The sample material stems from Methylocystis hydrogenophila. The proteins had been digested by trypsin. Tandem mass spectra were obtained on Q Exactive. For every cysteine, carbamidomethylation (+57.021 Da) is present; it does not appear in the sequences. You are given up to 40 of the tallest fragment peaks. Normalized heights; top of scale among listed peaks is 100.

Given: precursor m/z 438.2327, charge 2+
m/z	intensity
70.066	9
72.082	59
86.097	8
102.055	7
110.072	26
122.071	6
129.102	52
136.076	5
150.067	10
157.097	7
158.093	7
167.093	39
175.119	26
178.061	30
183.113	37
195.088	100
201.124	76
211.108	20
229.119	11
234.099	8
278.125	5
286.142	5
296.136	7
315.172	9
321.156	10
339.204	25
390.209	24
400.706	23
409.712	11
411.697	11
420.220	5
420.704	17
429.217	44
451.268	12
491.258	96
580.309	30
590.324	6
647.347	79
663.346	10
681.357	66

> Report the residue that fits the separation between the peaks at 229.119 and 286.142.
Here the gap is 57.023, a match for glycine (G) with its residue mass of 57.021.

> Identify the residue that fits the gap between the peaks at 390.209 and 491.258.
The step is 101.049; threonine (T) has residue mass 101.048 and matches it.

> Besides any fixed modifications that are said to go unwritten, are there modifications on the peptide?
No, nothing to report.

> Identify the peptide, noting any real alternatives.
1) EVGVTSQR	99%

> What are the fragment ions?
175.119 y1
390.209 y3
491.258 y4
590.324 y5
647.347 y6
229.119 b2
286.142 b3
158.093 y1-NH3
315.172 y6-H2O^2
211.108 b2-H2O
102.055 a1
201.124 a2
129.102 int(VG-CO)
157.097 int(VG)
72.082 imm. V

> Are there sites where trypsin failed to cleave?
There are none.

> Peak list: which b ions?
b2 and b3.

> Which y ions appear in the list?
y1, y3, y4, y5 and y6.

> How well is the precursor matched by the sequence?
Calculated m/z 438.2327 implies an error of 0.0 ppm.